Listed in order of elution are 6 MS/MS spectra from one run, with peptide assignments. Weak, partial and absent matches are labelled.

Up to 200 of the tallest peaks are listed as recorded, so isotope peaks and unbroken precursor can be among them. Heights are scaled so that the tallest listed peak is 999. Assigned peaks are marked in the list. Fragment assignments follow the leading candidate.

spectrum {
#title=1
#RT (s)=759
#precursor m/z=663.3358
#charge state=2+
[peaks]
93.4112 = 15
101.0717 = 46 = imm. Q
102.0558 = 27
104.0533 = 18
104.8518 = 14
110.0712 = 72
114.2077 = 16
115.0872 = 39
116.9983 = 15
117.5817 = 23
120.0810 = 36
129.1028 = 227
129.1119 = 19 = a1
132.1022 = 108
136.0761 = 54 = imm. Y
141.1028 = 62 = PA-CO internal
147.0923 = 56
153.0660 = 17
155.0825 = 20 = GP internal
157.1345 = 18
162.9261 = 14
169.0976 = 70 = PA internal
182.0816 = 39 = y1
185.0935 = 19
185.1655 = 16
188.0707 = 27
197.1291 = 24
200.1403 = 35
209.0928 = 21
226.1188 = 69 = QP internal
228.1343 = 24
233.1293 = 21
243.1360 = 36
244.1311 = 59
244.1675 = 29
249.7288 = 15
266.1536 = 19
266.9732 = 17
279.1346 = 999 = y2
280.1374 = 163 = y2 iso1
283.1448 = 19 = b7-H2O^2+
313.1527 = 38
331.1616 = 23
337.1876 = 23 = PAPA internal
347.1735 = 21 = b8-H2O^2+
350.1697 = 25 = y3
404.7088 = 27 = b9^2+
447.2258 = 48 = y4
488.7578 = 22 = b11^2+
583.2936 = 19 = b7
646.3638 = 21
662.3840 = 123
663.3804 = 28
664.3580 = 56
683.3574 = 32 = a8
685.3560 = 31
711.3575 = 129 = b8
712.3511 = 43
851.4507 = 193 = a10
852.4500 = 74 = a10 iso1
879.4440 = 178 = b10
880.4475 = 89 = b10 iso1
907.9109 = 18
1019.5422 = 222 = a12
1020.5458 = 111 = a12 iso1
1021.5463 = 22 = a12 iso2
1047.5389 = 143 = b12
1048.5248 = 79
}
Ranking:
1) RGPGGGTQPAPAPY (prob. 98%)

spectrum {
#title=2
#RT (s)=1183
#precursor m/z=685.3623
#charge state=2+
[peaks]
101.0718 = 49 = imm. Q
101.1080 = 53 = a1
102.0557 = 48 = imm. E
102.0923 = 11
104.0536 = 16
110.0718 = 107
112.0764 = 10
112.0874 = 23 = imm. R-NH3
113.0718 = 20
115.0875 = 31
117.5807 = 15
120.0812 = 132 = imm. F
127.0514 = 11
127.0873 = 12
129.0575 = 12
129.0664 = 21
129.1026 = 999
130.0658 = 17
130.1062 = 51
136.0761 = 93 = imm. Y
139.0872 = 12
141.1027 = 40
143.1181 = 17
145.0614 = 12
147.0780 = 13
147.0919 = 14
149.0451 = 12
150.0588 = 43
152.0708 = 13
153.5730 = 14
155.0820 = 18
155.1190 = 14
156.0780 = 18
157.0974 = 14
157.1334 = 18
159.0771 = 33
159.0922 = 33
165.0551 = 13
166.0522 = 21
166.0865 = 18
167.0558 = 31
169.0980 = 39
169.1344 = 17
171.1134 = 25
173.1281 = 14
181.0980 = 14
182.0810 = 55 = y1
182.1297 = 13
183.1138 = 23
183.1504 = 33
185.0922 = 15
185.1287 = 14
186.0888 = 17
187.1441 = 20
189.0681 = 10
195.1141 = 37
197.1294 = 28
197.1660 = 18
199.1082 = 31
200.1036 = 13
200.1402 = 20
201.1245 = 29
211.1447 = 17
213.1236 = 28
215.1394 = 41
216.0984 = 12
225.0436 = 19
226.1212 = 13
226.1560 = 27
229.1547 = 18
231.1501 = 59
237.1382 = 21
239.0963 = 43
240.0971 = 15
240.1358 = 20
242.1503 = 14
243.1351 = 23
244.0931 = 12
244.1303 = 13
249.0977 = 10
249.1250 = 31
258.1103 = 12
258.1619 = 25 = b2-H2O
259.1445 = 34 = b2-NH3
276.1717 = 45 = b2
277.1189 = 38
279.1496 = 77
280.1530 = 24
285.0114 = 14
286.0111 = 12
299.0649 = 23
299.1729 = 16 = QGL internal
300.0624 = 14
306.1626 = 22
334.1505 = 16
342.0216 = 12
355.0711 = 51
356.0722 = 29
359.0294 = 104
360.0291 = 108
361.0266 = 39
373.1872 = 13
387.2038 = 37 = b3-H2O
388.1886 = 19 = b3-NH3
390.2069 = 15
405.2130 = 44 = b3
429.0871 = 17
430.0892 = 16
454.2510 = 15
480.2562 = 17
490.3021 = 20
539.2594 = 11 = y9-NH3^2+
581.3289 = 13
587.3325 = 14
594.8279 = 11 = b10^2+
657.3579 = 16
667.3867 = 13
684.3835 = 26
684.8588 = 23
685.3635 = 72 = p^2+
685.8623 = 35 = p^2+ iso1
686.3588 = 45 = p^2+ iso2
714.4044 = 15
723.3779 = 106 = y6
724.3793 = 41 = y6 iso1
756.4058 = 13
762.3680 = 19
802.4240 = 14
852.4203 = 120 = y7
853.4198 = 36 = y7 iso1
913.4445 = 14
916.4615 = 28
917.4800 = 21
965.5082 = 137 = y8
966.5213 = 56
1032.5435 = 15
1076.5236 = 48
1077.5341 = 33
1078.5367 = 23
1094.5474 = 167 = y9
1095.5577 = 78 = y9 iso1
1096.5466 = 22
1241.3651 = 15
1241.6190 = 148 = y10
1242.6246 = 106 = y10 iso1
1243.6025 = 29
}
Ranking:
1) KFEIESRQGLY (prob. 99%)

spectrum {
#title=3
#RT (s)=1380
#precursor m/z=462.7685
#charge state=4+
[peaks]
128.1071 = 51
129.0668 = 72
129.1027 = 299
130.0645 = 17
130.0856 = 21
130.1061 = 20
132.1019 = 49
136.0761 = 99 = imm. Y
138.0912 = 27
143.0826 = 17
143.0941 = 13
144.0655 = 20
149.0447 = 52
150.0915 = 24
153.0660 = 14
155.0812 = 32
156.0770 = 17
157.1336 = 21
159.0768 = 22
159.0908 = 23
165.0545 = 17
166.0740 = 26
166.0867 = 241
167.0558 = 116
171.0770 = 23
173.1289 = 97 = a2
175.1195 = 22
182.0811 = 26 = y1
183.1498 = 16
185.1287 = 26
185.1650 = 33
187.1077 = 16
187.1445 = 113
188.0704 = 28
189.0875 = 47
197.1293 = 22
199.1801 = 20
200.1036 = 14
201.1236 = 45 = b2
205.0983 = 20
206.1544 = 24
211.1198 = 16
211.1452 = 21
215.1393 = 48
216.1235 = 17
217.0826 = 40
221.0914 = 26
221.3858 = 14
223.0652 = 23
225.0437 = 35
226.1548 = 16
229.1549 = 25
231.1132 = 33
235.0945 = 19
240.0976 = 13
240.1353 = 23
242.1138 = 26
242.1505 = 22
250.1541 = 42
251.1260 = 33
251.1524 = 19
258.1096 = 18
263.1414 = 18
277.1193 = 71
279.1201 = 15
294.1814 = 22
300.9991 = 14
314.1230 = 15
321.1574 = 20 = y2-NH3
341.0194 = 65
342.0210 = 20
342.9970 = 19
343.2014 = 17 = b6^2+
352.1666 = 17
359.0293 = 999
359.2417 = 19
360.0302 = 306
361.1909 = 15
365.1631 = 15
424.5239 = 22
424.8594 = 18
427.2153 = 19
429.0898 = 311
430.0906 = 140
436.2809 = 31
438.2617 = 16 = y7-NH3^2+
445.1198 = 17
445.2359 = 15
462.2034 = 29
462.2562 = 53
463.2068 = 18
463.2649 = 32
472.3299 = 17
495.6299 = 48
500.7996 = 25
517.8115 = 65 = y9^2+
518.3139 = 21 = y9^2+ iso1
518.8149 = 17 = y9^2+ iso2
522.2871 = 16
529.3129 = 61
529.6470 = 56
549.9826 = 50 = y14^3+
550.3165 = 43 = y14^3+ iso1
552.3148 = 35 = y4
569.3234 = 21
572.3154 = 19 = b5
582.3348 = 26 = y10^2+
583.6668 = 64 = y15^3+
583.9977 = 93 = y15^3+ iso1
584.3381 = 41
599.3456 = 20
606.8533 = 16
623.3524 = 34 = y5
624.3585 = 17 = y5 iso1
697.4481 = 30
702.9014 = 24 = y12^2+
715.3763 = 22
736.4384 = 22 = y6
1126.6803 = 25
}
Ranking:
1) VTSRQIEAARIAITRY (prob. 90%)

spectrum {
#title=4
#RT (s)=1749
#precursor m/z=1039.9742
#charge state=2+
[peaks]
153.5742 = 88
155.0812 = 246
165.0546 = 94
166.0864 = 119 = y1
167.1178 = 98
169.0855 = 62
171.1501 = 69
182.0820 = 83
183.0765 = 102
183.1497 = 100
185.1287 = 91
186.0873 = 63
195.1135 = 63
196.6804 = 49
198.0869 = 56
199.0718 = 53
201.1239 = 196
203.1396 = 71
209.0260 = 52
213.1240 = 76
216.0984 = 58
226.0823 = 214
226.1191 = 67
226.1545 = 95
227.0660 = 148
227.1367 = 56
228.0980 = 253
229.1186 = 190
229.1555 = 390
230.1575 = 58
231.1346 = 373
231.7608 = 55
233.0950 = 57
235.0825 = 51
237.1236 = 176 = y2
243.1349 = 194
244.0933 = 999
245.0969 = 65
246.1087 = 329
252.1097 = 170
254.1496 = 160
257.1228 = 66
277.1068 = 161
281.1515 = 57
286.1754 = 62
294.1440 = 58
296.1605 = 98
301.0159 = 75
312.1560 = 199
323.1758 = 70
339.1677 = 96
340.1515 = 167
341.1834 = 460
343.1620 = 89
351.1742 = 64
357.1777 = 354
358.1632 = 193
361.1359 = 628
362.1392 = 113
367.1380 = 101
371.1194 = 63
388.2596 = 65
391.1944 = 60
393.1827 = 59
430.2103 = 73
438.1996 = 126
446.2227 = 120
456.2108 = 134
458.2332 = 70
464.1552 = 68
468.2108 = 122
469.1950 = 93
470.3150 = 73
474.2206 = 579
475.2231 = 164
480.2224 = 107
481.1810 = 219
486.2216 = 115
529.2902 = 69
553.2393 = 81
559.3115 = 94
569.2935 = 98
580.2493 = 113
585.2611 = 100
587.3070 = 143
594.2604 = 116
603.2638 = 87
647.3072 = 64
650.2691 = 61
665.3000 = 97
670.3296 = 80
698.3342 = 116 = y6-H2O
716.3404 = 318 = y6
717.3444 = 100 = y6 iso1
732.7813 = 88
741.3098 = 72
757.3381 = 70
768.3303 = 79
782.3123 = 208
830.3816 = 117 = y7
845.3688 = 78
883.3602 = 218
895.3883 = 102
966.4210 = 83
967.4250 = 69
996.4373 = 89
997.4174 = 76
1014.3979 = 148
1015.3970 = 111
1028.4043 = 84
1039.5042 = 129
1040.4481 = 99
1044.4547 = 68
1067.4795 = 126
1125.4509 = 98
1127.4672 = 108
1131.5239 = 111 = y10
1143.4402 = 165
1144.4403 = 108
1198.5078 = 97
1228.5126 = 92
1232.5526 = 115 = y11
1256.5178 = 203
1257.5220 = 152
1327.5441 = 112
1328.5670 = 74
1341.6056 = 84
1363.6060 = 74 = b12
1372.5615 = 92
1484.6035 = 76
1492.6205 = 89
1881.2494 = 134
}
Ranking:
1) ITQDIEM(+15.99)TSDVNHNDIAF (prob. 90%)

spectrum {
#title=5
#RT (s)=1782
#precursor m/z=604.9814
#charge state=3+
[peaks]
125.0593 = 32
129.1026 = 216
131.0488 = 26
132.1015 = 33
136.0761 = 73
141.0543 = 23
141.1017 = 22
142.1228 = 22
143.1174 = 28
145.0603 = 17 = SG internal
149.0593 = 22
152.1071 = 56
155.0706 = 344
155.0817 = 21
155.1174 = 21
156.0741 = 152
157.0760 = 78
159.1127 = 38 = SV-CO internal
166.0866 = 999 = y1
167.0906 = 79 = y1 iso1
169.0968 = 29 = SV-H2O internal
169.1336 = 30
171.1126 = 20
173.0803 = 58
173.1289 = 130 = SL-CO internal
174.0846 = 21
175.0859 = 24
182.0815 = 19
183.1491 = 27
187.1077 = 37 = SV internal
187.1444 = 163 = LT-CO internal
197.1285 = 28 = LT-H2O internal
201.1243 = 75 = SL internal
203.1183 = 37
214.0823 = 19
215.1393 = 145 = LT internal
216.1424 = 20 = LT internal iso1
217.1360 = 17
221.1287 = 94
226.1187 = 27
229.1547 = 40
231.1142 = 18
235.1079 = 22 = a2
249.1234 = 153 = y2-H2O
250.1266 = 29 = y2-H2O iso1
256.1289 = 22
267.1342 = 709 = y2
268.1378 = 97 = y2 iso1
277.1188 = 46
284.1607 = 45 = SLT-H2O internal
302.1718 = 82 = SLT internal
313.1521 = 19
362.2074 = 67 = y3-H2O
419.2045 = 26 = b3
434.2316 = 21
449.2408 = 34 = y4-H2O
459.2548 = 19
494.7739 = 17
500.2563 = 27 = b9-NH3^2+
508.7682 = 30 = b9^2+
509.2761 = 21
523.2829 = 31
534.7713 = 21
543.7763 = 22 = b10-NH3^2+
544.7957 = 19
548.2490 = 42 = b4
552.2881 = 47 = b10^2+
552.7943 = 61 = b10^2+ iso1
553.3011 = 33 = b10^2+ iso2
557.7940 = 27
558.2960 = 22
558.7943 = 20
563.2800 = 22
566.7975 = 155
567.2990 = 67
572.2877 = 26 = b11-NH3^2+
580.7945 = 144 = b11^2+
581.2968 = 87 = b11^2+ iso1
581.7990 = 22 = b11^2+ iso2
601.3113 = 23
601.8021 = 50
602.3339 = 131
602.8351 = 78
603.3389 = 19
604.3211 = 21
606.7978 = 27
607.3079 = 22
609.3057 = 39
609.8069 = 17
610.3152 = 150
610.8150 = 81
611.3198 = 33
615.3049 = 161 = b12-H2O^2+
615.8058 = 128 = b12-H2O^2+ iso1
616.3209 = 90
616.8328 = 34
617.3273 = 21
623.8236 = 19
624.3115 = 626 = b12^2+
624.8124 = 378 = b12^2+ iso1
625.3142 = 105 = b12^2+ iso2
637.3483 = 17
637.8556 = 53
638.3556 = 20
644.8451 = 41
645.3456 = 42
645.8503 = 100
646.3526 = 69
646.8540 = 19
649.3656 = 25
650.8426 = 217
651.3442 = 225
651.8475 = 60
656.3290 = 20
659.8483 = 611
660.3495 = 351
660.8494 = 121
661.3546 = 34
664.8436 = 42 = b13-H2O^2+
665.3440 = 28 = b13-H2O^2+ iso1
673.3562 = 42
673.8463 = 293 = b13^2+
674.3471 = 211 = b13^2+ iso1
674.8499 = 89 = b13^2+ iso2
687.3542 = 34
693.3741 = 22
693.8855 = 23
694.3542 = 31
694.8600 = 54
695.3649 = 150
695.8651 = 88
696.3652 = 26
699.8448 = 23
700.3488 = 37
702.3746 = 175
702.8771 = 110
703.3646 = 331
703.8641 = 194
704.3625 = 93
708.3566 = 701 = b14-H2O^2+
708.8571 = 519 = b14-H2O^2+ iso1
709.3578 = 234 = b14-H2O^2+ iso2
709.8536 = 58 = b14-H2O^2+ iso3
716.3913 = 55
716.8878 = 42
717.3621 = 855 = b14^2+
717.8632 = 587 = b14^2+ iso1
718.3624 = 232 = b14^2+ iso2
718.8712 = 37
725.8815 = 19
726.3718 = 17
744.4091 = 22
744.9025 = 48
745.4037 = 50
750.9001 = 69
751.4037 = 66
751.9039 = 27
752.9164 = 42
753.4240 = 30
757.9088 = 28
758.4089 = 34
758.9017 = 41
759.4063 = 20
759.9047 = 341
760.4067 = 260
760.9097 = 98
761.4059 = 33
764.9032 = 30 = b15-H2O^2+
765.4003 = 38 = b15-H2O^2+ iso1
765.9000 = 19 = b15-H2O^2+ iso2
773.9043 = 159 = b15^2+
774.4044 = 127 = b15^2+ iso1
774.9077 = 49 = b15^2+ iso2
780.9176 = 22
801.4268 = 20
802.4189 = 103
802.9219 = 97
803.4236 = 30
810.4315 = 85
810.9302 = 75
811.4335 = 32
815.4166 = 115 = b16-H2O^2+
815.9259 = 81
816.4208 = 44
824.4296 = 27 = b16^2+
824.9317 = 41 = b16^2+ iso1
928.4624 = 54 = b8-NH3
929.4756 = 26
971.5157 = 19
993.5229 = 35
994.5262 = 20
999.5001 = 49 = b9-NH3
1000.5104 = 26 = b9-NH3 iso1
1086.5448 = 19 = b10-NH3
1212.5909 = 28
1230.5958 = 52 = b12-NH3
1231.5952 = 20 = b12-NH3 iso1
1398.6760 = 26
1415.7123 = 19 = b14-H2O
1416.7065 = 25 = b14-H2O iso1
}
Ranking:
1) DFRERGALASGSVSLTF (prob. 99%)

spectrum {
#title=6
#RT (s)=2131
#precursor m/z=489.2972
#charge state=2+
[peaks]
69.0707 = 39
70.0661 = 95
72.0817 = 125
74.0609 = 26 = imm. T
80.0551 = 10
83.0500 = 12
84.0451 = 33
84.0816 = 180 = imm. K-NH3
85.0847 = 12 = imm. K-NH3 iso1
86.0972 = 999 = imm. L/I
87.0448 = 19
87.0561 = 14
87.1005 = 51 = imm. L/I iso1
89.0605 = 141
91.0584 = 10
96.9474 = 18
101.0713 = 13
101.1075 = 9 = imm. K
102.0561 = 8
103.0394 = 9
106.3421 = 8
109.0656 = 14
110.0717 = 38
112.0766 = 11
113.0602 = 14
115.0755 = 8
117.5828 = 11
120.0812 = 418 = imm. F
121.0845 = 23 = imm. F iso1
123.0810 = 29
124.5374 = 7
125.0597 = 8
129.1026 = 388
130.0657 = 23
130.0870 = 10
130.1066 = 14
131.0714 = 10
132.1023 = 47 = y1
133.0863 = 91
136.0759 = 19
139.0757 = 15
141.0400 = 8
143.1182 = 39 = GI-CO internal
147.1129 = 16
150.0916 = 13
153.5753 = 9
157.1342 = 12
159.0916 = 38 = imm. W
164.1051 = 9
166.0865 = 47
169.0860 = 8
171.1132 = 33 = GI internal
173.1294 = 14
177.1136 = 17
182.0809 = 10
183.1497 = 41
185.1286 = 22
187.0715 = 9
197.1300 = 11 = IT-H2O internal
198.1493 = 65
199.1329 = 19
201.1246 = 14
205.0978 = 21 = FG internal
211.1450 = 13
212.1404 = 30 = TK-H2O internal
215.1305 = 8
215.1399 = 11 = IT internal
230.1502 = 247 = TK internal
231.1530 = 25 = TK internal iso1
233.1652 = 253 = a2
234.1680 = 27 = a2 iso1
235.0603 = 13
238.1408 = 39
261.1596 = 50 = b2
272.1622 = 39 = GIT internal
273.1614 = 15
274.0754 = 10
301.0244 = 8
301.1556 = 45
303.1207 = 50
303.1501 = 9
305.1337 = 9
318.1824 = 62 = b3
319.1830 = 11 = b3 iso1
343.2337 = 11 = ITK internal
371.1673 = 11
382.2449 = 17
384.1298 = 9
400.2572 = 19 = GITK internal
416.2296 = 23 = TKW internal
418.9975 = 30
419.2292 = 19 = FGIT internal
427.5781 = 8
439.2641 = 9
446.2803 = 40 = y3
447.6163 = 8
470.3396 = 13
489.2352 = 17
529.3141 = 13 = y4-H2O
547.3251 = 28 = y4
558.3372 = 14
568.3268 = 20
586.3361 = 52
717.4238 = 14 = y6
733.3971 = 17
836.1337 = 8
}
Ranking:
1) IFGITKWL (prob. 55%)

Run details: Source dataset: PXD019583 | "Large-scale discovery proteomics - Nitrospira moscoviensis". Species: Nitrospira moscoviensis. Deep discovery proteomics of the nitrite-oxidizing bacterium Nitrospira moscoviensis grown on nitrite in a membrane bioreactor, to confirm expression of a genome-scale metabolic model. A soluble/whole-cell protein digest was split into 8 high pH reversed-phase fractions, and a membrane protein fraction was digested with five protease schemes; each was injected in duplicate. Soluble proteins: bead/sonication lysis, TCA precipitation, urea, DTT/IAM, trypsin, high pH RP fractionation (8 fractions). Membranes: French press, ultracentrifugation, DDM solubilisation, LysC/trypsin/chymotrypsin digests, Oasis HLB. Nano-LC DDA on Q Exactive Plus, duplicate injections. Recorded for this sample: strain: M-1; genome: NZ_CP011801.1; material: cells; medium: NOB mineral salts medium with nitrite; setting: membrane bioreactor, steady state; extract: membrane protein fraction (DDM solubilised). Proteolysis: chymotrypsin.